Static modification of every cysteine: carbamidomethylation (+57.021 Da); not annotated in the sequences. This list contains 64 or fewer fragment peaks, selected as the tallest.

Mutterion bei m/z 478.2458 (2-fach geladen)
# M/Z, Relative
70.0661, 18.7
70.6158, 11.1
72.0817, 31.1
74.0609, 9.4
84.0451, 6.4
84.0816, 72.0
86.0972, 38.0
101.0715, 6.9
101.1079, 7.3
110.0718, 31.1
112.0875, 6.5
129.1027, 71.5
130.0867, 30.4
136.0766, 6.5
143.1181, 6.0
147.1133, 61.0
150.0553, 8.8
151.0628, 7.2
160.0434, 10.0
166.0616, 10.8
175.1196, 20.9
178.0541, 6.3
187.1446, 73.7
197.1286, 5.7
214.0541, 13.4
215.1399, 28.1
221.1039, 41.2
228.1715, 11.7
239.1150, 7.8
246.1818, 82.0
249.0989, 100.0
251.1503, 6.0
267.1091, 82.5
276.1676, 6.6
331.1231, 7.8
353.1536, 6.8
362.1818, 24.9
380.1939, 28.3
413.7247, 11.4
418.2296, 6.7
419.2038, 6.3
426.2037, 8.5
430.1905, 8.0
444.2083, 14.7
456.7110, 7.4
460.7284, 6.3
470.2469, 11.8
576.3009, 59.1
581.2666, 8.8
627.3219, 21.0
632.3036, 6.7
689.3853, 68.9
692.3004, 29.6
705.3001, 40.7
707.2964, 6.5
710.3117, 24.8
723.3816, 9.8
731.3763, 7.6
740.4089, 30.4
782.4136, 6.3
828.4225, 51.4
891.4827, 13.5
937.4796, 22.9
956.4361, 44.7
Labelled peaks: 249.0989 is b2-H2O, 267.1091 is b2, 246.1818 is y2, 84.0816 is imm K-NH3, 129.1027 is y1-H2O, 689.3853 is y7, 147.1133 is y1, 576.3009 is y6, 86.0972 is imm L/I, 110.0718 is imm H, 72.0817 is imm V, 130.0867 is y1-NH3, 692.3004 is b7-H2O, 380.1939 is b3, 362.1818 is b3-H2O, 710.3117 is b7, 228.1715 is y2-H2O, 413.7247 is y8²⁺, 74.0609 is imm T, 331.1231 is internal GTGD, 239.1150 is a2, 101.1079 is imm K, 418.2296 is y4, 84.0451 is imm E-H2O, 419.2038 is b4-H2O, 251.1503 is internal HL
Potential peptides:
  EHLGTGDVK: 99%
Elemental formula: C40H66N12O15
Precursor mass error: -0.0 ppm
Precursor neutral mass: 954.477 Da

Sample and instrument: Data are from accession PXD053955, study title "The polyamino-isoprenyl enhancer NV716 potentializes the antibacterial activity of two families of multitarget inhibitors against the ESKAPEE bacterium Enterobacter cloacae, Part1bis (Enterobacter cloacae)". Sample from Enterobacter cloacae. Sample details: strain: ATCC 23355; material: cell lysate; extract: streptavidin enrichment of click-labelled proteins. The protease here was trypsin. The mass spectrometer used for acquisition was Q Exactive Plus. Charge deconvolution was applied to those fragments whose charge was readable.